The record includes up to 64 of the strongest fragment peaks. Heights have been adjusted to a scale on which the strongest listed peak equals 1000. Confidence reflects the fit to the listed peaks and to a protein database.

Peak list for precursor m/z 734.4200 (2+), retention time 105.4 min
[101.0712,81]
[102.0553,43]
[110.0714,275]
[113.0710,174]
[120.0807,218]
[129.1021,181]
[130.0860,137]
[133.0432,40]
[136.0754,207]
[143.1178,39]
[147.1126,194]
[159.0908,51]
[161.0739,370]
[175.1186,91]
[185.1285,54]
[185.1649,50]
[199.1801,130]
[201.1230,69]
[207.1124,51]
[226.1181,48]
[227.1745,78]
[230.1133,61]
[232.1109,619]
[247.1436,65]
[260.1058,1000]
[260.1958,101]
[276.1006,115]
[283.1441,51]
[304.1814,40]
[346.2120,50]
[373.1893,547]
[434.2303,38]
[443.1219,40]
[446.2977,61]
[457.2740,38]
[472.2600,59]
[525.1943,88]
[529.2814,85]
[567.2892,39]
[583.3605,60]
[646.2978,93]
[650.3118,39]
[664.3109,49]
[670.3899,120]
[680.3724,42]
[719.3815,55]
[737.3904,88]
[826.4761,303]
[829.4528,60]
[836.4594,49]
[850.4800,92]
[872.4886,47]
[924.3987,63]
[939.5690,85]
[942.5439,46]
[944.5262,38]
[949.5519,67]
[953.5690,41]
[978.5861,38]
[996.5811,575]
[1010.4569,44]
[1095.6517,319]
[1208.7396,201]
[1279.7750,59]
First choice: [Carbamidomethyl]-MALVGLGVSHSVLK
Posterior probability: 0.80
Could also be: M[Carbamidomethyl]ALVGLGVSHSVLK 0.05
The fragments leave the site open.
Taxon: Mus musculus | Precursor neutral mass: 1466.825 Da
Fragment assignments, assuming the first:
  147.1126 y1 +K
  260.1958 y2 +L
  446.2977 y4 +SV
  583.3605 y5 +H
  670.3899 y6 +S
  826.4761 y8 +GV
  939.5690 y9 +L
  996.5811 y10 +G
  1095.6517 y11 +V
  1208.7396 y12 +L
  1279.7750 y13 +A
  260.1058 b2 +[Carbamidomethyl]-MA
  373.1893 b3 +L
  472.2600 b4 +V
  529.2814 b5 +G
  129.1021 y1-H2O
  130.0860 y1-NH3
  978.5861 y10-H2O
  161.0739 a1
  232.1109 a2
  185.1285 internal-AL
  110.0714 imm. H

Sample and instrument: Sample species: Mus musculus. Sample details: genotype: wild type. Digested with trypsin. Instrument used: Q Exactive Plus. Fragmentation used: HCD.